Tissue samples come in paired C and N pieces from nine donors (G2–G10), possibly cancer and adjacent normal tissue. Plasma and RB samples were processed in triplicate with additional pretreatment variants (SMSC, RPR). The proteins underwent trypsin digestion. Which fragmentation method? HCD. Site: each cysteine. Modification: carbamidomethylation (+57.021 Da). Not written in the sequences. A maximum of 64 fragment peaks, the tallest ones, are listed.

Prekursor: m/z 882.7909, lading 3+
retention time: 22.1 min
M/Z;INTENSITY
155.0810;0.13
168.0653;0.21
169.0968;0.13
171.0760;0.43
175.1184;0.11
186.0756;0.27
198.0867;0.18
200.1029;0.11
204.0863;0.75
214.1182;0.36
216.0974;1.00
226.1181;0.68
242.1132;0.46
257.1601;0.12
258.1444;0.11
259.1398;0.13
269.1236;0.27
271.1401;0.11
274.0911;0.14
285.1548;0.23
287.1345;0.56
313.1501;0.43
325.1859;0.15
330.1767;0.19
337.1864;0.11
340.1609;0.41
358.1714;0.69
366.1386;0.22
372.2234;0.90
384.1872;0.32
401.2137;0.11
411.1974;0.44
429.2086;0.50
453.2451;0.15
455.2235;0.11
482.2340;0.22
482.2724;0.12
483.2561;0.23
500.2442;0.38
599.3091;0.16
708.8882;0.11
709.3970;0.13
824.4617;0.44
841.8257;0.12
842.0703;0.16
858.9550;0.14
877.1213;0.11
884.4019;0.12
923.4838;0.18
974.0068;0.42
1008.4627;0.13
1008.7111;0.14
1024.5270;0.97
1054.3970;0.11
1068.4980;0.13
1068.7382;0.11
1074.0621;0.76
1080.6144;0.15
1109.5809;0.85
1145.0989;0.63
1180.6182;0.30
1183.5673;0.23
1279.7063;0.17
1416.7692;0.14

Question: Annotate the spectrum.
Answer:
y3 +PQK: 372.2234
y7: 824.4617
y10 +GAK: 1080.6144
y12 +AQ: 1279.7063
y13 +H: 1416.7692
y13++: 708.8882
y16++ +TAQ: 858.9550
y17++ +E: 923.4838
y18++ +T: 974.0068
y21++ +AVT: 1109.5809
y22++ +A: 1145.0989
y23++ +A: 1180.6182
b3 +SGA: 216.0974
b4 +A: 287.1345
b5 +A: 358.1714
b6 +A: 429.2086
b7 +A: 500.2442
b8 +V: 599.3091
y2-H2O: 257.1601
y2-NH3: 258.1444
y4-H2O: 482.2724
y4-NH3: 483.2561
b3-H2O: 198.0867
b4-H2O: 269.1236
b5-H2O: 340.1609
b6-H2O: 411.1974
b7-H2O: 482.2340
a4: 259.1398
a5: 330.1767
a6: 401.2137
parent-NH3+++: 877.1213
internal-AQ: 200.1029
internal-AAA: 214.1182
internal-PQ: 226.1181
internal-GAAA: 271.1401
internal-AAAA: 285.1548
internal-PQV: 325.1859
internal-PQVQ: 453.2451

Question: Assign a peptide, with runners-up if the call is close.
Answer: SGAAAAAVTTETAQHAQGAKPQVQPQK
Confidence in the match: 0.99

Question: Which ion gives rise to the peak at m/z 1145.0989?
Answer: That's y22++ at m/z 1145.0989, in other words the last 22 residues (AAVTTETAQHAQGAKPQVQPQK), charge 2+.

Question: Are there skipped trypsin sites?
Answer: It has none.

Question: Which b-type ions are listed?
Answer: b3, b4, b5, b6, b7 and b8.

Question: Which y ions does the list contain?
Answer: y3, y7, y10, y12, y13, y16, y17, y18, y21, y22 and y23.